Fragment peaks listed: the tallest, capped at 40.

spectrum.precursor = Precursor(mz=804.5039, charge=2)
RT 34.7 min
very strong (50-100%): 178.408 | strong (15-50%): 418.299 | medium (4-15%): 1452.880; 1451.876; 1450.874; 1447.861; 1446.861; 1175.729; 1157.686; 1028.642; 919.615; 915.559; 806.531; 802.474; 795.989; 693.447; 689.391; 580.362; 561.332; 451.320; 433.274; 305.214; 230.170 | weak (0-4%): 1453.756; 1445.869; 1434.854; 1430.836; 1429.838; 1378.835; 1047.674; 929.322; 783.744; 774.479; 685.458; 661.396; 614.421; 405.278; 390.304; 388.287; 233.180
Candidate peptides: {"(+304.21)-QQQILLEK(+304.21)": "confident"}
Calculated mass: 1606.9903 Da
Precursor mass error: +1.8 ppm
Bond coverage: 7 of 7
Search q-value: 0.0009
Order not shown by the fragments: none
Peak assignments: 305.214 [intact tag] | 405.278 [a1] | 433.274 [b1] | 451.320 [y1] | 561.332 [b2] | 580.362 [y2] | 661.396 [a3] | 689.391 [b3] | 693.447 [y3] | 774.479 [a4] | 795.989 [parent-NH3 2+] | 802.474 [b4] | 806.531 [y4] | 915.559 [b5] | 919.615 [y5] | 1028.642 [b6] | 1047.674 [y6] | 1157.686 [b7] | 1175.729 [y7]

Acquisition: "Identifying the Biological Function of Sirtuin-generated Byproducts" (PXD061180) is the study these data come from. Sample from Homo sapiens. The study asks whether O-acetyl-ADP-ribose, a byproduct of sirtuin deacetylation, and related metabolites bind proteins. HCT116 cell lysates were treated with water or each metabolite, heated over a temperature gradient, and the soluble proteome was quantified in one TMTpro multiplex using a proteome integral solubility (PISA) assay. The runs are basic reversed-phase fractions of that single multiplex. Experimental condition: strain: HCT116; material: cell lysate; extract: soluble fraction after 48-58 °C heat gradient; multiplexed treatments: water control, O-acetyl-ADP-ribose, ADP-ribose, nicotinamide, NAD, AMP (1 mM each). The digestion used trypsin. Instrument: Orbitrap Fusion Lumos (fragmentation by HCD).